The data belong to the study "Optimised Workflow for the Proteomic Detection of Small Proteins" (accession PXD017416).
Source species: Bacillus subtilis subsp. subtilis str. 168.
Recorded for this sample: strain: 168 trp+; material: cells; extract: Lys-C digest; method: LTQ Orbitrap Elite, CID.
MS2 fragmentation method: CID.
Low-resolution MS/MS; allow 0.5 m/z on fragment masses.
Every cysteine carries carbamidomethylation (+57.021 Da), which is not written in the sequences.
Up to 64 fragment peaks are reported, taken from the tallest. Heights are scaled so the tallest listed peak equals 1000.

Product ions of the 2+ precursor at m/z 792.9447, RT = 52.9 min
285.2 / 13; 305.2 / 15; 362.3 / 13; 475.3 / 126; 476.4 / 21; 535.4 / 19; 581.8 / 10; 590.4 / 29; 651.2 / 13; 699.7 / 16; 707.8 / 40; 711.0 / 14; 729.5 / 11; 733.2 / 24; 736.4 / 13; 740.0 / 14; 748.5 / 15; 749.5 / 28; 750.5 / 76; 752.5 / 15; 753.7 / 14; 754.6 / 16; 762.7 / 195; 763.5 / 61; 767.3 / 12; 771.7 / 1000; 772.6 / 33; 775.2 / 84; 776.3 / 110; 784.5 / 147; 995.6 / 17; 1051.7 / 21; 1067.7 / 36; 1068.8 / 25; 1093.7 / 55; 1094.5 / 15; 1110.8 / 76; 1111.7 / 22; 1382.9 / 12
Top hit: NGIVNVRAK(carb)DLGTGK [85%]
Modified residues: carbamylation on K9
Elemental formula: C66H117N23O22
Calculated monoisotopic mass: 1583.8744 Da
Precursor mass error: +0.3 ppm
Explained intensity: 17%
Species: Bacillus subtilis
Order not shown by the fragments: N1-G2, V4-K9, L11-G12, T13-K15
Fragment matches:
475.3: y5
1110.8: b10
1093.7: b10-NH3
707.8: y13²⁺
590.4: y6
1111.7: b10 M+1
476.4: y5 M+1
995.6: b9
305.2: y3
1094.5: b10-NH3 M+1
285.2: b3